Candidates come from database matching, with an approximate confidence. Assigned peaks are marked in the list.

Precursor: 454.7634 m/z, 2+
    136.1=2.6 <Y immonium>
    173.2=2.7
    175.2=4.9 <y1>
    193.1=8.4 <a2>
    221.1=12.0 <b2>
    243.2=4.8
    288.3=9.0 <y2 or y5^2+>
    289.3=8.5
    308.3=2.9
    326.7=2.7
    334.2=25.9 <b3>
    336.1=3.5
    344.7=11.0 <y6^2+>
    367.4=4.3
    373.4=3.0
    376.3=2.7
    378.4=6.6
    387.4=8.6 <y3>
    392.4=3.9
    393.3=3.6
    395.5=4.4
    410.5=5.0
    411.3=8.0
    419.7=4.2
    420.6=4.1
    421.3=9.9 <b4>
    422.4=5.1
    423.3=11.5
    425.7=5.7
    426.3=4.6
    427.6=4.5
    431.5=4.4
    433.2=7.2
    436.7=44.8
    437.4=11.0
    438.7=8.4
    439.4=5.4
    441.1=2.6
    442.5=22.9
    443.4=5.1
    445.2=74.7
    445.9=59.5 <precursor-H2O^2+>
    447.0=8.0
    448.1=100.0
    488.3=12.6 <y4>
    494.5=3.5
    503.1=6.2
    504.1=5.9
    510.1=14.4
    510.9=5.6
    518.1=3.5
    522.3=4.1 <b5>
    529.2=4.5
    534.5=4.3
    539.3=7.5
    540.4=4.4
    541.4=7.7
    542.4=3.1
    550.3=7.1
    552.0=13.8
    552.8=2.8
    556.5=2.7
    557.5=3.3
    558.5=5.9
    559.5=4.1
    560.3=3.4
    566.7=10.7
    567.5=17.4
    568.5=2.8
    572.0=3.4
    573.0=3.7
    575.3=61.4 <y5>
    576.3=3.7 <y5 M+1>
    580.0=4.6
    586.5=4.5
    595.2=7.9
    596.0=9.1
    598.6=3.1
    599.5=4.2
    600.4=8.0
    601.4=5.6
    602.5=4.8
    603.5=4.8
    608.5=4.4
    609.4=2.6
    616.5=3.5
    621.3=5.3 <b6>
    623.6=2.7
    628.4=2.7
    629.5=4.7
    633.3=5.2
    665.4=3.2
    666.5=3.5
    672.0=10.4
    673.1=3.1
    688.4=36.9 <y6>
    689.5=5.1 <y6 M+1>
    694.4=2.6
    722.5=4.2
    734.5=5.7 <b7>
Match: GYISTVLR
How sure: 99%
Cleavages seen: 6 of 7
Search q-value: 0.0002

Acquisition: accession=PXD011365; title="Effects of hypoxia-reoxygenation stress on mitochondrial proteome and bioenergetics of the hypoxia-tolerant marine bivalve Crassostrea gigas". The sample was obtained from Magallana gigas. Enzyme used for proteolysis: trypsin. Fragment m/z values are accurate only to about 0.5.